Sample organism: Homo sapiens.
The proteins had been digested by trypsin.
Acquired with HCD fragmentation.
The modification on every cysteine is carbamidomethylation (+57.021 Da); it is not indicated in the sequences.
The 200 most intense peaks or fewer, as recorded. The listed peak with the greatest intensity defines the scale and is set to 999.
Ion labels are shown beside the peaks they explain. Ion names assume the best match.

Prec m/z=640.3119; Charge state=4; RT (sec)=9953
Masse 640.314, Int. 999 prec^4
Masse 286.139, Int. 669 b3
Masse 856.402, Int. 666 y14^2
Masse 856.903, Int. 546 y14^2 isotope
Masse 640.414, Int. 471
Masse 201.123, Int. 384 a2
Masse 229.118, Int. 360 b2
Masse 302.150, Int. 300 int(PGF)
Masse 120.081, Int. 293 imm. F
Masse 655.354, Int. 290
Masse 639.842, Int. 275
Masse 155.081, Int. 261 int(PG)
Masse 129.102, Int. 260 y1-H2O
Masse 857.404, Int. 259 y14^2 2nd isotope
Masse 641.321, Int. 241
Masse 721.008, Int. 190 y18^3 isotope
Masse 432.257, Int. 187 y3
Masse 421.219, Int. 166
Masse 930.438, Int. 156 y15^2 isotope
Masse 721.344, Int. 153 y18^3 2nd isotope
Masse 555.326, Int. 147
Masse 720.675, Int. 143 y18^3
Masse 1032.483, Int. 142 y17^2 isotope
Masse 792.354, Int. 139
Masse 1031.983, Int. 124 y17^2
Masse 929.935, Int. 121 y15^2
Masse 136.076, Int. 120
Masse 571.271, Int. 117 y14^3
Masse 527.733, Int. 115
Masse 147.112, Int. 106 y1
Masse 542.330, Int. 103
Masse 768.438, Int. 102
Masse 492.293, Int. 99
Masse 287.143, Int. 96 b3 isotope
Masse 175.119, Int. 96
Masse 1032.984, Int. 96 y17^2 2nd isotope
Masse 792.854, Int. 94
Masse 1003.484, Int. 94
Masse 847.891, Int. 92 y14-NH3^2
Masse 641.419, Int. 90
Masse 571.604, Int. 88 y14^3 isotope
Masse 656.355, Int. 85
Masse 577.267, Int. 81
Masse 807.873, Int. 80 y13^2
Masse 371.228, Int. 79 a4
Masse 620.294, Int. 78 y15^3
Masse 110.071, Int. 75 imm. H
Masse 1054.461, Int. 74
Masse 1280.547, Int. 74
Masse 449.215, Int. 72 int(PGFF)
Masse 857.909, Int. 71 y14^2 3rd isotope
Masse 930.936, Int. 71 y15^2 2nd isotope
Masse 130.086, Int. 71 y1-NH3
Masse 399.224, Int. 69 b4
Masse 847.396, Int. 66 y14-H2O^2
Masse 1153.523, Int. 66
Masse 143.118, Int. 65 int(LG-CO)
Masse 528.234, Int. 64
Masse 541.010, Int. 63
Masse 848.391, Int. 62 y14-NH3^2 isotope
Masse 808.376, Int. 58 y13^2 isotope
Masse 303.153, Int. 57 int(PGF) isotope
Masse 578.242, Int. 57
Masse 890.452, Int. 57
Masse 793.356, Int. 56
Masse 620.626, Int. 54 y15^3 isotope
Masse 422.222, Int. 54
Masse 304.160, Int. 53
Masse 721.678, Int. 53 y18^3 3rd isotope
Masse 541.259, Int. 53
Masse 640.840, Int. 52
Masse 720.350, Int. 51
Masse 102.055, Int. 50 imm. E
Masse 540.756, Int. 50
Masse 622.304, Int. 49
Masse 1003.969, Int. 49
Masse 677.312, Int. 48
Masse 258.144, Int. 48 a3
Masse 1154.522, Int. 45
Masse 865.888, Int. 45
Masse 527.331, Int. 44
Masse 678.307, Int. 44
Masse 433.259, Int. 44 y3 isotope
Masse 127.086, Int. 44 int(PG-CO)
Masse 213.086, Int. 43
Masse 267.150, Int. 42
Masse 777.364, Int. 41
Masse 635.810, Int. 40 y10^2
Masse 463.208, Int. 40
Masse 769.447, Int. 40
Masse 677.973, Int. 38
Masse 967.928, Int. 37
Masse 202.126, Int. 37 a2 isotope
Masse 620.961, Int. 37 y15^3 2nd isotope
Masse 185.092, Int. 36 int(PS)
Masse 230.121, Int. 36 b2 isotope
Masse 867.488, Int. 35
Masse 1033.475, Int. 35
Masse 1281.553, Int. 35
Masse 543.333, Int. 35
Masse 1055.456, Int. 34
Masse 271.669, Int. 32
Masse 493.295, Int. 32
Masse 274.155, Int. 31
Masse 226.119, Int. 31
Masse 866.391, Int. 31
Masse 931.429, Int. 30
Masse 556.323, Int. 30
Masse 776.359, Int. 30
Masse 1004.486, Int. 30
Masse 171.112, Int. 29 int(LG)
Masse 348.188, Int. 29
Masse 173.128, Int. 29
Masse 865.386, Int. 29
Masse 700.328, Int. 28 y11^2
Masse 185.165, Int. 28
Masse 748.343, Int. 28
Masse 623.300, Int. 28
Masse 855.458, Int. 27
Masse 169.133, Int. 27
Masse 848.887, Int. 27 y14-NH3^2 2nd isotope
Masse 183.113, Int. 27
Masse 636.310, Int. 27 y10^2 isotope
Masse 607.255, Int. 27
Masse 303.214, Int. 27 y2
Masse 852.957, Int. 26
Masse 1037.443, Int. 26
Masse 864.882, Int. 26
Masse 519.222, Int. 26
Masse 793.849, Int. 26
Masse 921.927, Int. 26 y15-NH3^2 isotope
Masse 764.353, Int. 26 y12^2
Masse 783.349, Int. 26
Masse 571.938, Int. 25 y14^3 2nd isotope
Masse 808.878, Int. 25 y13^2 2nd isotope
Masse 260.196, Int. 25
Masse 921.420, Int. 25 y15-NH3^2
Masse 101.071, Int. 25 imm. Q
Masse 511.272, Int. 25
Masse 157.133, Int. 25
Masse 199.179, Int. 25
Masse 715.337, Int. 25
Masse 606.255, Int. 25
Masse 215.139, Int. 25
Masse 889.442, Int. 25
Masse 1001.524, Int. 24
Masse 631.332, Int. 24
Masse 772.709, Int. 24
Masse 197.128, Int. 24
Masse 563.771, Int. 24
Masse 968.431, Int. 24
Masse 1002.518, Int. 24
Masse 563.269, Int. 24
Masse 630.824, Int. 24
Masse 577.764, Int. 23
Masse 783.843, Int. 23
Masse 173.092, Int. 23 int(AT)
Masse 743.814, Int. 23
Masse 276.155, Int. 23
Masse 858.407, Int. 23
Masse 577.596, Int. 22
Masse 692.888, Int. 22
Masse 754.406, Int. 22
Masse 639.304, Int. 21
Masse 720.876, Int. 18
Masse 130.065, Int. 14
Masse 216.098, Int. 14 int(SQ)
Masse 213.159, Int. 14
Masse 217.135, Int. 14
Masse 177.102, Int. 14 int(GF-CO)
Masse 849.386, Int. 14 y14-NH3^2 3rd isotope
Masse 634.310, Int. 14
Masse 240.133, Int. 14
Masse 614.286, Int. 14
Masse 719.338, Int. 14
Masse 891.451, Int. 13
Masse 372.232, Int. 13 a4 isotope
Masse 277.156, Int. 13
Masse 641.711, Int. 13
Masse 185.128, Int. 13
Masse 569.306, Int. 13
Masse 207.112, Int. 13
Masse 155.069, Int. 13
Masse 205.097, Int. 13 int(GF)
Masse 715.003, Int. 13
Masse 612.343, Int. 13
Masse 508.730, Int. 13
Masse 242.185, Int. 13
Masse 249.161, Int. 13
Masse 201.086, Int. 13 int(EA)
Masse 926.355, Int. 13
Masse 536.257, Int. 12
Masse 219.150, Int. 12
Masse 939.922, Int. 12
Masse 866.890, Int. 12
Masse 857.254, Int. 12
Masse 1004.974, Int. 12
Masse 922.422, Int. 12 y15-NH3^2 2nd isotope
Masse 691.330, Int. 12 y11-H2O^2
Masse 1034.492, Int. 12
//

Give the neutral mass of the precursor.
Neutral mass = 4 × (m/z − 1.00728) = 2557.218 Da.

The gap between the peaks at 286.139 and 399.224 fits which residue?
Observed difference: 113.085. Matching residue: leucine or isoleucine (L/I). Residue mass: 113.084.

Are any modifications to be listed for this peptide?
Nope.

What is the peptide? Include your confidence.
DLGLPGFFPSQEHEATREDERK
Est. probability: 0.99

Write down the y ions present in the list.
y1, y2, y3, y10, y11, y12, y13, y14, y15, y17 and y18.

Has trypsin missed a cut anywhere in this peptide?
Missed cleavages: 2; C-terminal to R17 and R21.

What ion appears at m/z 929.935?
Peak at m/z 929.935, assigned y15^2: the last 15 residues (FPSQEHEATREDERK), charge 2+.

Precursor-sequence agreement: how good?
By calculation the m/z is 640.3122, which means an error of -0.5 ppm.